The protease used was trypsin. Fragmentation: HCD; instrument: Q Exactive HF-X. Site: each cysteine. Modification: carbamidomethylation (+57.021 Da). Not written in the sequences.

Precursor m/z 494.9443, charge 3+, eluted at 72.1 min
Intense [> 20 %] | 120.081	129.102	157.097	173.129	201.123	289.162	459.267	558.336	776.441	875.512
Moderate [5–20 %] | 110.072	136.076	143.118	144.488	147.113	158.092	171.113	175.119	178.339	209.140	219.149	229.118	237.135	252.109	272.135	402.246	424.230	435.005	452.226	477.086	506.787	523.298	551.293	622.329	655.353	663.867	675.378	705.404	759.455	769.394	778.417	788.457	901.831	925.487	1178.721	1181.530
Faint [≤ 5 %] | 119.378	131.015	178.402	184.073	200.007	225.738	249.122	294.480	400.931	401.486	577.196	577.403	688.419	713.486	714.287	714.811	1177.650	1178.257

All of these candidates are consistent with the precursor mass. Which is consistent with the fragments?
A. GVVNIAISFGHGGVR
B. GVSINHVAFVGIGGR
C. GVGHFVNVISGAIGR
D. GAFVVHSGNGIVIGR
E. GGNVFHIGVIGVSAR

B, that is, GVSINHVAFVGIGGR. A count of matched b and y ions gives 3 for A, 13 for B, 3 for C, 1 for D and 1 for E.

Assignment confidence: 99%
Fragment annotation: 175.12 (y1 +R), 289.16 (y3 +GG), 402.25 (y4 +I), 459.27 (y5 +G), 558.34 (y6 +V), 705.40 (y7 +F), 776.44 (y8 +A), 875.51 (y9 +V), 506.79 (y10++ +H), 663.87 (y13++ +SIN), 157.10 (b2 +GV), 778.42 (b8), 925.49 (b9 +F), 158.09 (y1-NH3), 272.14 (y3-NH3), 655.35 (y13-NH3++), 129.10 (a2), 143.12 (int. VA-CO), 171.11 (int. VA), 173.13 (int. SI-CO), 201.12 (int. SI), 209.14 (int. HV-CO), 237.14 (int. HV), 252.11 (int. NH), 452.23 (int. SINH), 110.07 (immonium H), 120.08 (immonium F)